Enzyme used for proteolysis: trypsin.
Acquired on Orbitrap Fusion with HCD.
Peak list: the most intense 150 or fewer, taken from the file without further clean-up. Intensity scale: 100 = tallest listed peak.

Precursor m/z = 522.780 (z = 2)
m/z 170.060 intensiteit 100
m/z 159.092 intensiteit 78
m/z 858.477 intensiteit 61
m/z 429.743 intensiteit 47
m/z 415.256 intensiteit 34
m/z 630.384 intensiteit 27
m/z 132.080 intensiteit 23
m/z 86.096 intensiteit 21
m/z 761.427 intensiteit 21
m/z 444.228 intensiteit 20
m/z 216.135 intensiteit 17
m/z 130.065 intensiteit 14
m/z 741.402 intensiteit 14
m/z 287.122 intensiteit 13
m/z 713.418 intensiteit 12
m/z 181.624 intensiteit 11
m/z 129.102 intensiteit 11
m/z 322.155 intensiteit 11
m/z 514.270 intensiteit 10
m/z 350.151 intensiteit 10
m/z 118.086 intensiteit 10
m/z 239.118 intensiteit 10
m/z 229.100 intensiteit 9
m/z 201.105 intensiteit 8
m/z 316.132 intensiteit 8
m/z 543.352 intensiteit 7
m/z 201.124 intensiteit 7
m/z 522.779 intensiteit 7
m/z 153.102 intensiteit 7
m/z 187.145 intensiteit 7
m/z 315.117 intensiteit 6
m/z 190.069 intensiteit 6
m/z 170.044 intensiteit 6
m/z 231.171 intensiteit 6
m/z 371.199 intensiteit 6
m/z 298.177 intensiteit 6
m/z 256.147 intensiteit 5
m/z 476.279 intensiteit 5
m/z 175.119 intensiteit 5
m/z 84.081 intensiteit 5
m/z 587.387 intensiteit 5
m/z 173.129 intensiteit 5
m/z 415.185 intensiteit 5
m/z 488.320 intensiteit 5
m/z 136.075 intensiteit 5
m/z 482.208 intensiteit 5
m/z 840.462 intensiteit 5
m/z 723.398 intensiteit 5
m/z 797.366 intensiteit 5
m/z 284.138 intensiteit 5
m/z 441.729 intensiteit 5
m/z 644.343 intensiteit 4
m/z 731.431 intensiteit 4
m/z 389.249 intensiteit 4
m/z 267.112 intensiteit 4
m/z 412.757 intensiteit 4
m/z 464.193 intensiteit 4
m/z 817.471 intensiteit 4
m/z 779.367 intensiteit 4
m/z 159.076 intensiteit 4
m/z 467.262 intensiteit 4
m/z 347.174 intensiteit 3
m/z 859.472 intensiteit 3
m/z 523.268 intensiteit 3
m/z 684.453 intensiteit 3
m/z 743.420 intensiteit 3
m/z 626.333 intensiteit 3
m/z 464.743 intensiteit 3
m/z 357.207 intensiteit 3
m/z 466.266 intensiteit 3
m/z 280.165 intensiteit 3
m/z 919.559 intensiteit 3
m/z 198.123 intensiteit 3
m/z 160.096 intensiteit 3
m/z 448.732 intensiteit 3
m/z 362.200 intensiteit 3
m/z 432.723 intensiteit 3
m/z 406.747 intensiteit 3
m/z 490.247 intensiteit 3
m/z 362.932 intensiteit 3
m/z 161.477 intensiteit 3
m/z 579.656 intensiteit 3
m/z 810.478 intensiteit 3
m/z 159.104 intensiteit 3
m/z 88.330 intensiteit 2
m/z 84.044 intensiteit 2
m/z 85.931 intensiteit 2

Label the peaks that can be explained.
118.086 -> y1 | 231.171 -> y2 | 415.256 -> y4 | 543.352 -> y5 | 630.384 -> y6 | 761.427 -> y7 | 858.477 -> y8 | 429.743 -> y8++ | 284.138 -> b2 | 415.185 -> b3 | 743.420 -> y7-H2O | 840.462 -> y8-H2O | 797.366 -> b7-NH3 | 256.147 -> a2 | 514.270 -> prec-NH3++ | 522.779 -> prec++ | 173.129 -> internal-SL-CO | 198.123 -> internal-SK-H2O | 201.105 -> internal-PM-CO | 201.124 -> internal-SL | 216.135 -> internal-SK | 229.100 -> internal-PM | 280.165 -> internal-PSL-H2O | 298.177 -> internal-PSL | 316.132 -> internal-PMS | 347.174 -> internal-MSK | 444.228 -> internal-PMSK | 84.081 -> Imm-K-NH3 | 86.096 -> Imm-L/I | 159.092 -> Imm-W | 160.096 -> Imm-W iso1

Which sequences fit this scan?
WPMSKPSLV
Confidence: 99%